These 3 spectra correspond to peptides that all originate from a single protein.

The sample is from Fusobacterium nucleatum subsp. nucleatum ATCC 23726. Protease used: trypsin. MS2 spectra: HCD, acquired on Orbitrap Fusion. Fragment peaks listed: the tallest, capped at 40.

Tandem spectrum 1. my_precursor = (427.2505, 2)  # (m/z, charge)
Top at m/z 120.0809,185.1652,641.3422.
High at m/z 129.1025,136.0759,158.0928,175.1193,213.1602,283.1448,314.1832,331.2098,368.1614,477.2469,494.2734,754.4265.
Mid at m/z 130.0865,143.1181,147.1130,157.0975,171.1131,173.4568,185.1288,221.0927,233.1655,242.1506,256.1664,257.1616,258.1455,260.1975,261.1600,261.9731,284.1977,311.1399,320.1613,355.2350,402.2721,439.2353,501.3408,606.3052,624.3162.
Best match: VLFYGVR
How sure: 99%
Runners-up: none close
Ions assigned: {"immonium F": 120.0809, "int GV-CO": 129.1025, "immonium Y": 136.0759, "int GV": 157.0975, "y1-NH3": 158.0928, "y1": 175.1193, "a2": 185.1652, "b2": 213.1602, "int YG": 221.0927, "int LF-CO": 233.1655, "y2-NH3": 257.1616, "int LF": 261.1600, "int FY-CO": 283.1448, "int FY": 311.1399, "y3-NH3": 314.1832, "int YGV": 320.1613, "y3": 331.2098, "int FYG": 368.1614, "y4-NH3": 477.2469, "y4": 494.2734, "y5-NH3": 624.3162, "y5": 641.3422, "y6": 754.4265}

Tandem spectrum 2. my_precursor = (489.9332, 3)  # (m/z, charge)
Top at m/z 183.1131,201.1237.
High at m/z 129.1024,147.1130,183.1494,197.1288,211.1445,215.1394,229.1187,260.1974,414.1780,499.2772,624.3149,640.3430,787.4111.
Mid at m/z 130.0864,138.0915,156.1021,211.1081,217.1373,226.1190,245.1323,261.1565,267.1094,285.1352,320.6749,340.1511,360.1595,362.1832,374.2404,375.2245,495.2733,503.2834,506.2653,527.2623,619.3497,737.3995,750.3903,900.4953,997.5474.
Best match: EVEIPLFHELNK
How sure: 99%
Runners-up: none close
Ions assigned: {"y1-H2O": 129.1024, "y1-NH3": 130.0864, "y1": 147.1130, "int IP-CO": 183.1494, "a2": 201.1237, "b2-H2O": 211.1081, "int IP": 211.1445, "b2": 229.1187, "y2": 261.1565, "int HE": 267.1094, "int FH": 285.1352, "y5^2": 320.6749, "b3-H2O": 340.1511, "y3": 374.2404, "int FHE": 414.1780, "int PLFH": 495.2733, "y8^2": 499.2772, "y4": 503.2834, "int LFHE": 527.2623, "int PLFHE": 624.3149, "y5": 640.3430, "int PLFHEL": 737.3995, "y6": 787.4111, "y7": 900.4953, "y8": 997.5474}

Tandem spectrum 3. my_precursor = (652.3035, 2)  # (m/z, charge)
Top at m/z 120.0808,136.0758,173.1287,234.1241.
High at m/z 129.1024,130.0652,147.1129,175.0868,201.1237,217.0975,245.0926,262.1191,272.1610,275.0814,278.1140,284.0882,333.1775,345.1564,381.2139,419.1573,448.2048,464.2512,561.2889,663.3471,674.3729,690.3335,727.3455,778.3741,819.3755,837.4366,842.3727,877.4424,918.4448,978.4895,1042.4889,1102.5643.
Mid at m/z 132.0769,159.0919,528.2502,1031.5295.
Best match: NFTVDAQM[+15.9949]FSK
How sure: 99%
Runners-up: none close
Ions assigned: {"immonium F": 120.0808, "y1-H2O": 129.1024, "y1": 147.1129, "a2": 234.1241, "b2-NH3": 245.0926, "b2": 262.1191, "b3-H2O": 345.1564, "y3": 381.2139, "y4-CH4SO": 464.2512, "y4": 528.2502, "y6-CH4SO": 663.3471, "y6": 727.3455, "y7-CH4SO": 778.3741, "y7": 842.3727, "y8-CH4SO": 877.4424, "y9-CH4SO": 978.4895, "y9": 1042.4889}

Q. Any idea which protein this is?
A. 4-phosphoerythronate dehydrogenase (pdxB, D5RE86).

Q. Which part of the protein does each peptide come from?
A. VLFYGVR (3-9), EVEIPLFHELNK (10-21), NFTVDAQMFSK (134-144).

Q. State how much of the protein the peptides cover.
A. 30 of 338 residues (9%).